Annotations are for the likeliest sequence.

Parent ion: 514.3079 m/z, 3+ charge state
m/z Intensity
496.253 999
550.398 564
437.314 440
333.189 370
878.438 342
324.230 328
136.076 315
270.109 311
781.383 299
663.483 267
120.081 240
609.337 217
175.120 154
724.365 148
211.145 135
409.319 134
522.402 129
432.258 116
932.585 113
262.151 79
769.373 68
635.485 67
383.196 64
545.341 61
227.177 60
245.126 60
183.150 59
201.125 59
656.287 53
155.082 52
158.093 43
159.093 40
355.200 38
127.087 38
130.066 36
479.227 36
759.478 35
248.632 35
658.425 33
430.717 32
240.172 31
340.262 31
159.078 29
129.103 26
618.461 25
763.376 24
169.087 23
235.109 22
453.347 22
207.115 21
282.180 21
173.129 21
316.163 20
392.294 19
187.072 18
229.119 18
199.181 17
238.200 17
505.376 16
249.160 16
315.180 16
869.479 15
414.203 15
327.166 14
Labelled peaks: 175.120: y1+; 262.151: y2+; 333.189: y3+; 496.253: y4+; 248.632: y4++; 609.337: y5+; 724.365: y6+; 781.383: y7+; 878.438: y8+; 211.145: b2+; 324.230: b3+; 437.314: b4+; 550.398: b5+; 663.483: b6+; 932.585: b9+; 158.093: y1-NH3+; 245.126: y2-NH3+; 315.180: y3-H2O+; 316.163: y3-NH3+; 479.227: y4-NH3+; 763.376: y7-H2O+; 430.717: y8-H2O++; 183.150: a2+; 409.319: a4+; 522.402: a5+; 635.485: a6+; 127.087: internal-PG-CO; 155.082: internal-PG; 159.078: internal-AS; 199.181: internal-LL-CO; 201.125: internal-DI-CO; 207.115: internal-YA-CO; 227.177: internal-LL; 229.119: internal-DI; 235.109: internal-YA; 270.109: internal-PGD; 340.262: internal-LLL; 383.196: internal-LPGD; 453.347: internal-LLLL; 136.076: immonium Y
Proposed sequence: IPLLLLPGDIYASR (very high, 99%)
Theoretical neutral mass: 1539.9025 Da
Intensity explained: 86%
Backbone bonds with an ion: 12 of 13
Neutral mass: 1539.902 Da
Stretches of unproven order: I1-P2

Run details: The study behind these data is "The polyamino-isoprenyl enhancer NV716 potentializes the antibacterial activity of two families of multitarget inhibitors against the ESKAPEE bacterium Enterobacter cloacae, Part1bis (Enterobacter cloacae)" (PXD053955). The sample was taken from Enterobacter cloacae. The sample: strain: ATCC 23355; material: cell lysate; extract: streptavidin enrichment of click-labelled proteins. enzyme=trypsin. The mass spectrometer was Q Exactive Plus. Note that fragments of known charge are reported as if singly charged.